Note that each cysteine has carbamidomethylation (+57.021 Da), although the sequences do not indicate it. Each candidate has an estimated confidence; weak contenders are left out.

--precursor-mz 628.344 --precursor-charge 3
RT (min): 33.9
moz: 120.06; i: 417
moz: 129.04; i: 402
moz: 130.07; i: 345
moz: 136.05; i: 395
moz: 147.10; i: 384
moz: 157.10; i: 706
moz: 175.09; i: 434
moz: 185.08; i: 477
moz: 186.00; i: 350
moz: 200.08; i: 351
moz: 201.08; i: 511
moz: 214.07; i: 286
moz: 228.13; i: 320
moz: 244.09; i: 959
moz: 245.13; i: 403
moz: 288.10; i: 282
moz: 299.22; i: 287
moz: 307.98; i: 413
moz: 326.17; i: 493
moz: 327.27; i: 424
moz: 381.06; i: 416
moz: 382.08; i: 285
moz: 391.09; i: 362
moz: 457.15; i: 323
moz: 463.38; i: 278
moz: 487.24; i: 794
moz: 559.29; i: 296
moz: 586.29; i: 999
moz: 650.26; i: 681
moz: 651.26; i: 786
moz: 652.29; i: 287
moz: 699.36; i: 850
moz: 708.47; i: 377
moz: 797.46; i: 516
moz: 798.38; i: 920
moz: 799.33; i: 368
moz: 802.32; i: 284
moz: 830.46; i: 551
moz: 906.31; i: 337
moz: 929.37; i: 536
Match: ALNLNQAAEQMLVQAIR
Conf.: 0.99
Also possible: none found
Modified residues: none | Molecular formula: C80H139N25O25S | Theoretical neutral mass: 1882.0095 Da | Measured neutral mass: 1882.010 Da
What each peak is: 175.09 y1, 288.10 y2, 487.24 y4, 586.29 y5, 699.36 y6, 830.46 y7, 906.31 y16++, 185.08 b2, 299.22 b3, 463.38 b9++, 798.38 b15++, 157.10 a2 or y1-H2O

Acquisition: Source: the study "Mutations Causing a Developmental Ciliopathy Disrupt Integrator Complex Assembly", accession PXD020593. The study covers Drosophila melanogaster and Homo sapiens. Conditions of this sample: strain: S2. Protease used: trypsin. Acquisition was done on Orbitrap Fusion. The fragment scans are low resolution (about ±0.5 m/z).